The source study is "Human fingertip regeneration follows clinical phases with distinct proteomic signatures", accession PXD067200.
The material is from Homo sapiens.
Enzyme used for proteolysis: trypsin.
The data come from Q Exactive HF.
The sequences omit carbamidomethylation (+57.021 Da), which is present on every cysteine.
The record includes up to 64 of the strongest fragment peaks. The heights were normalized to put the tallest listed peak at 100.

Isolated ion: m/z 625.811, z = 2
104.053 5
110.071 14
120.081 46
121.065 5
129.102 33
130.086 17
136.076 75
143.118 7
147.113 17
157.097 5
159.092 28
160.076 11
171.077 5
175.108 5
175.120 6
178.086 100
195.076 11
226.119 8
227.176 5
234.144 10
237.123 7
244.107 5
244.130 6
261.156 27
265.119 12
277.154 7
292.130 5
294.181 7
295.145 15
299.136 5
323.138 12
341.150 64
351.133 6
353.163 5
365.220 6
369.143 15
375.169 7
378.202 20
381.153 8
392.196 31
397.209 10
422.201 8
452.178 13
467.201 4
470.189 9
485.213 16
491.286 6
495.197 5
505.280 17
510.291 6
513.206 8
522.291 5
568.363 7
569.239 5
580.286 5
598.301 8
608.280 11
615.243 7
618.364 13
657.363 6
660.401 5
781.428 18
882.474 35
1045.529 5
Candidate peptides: {"[+42.0106]-YYTYLIMNK": "85%", "other": "15%"}
Chemical formula: C60H87N11O16S
Matched intensity: 63%
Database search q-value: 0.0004
Taxon: Homo sapiens
Order taken from the database: none
Explained peaks: 104.053 immonium M, 129.102 y1-H2O, 130.086 y1-NH3, 136.076 immonium Y, 147.113 y1, 178.086 a1, 227.176 int. LI, 237.123 int. YT-CO, 244.130 y2-NH3, 261.156 y2, 265.119 int. YT, 277.154 int. YL, 341.150 a2, 351.133 b2-H2O, 369.143 b2, 375.169 y3-NH3, 378.202 int. TYL, 392.196 y3, 452.178 b3-H2O, 470.189 b3, 491.286 int. TYLI, 505.280 y4, 615.243 b4-H2O, 618.364 y5, 781.428 y6, 882.474 y7, 1045.529 y8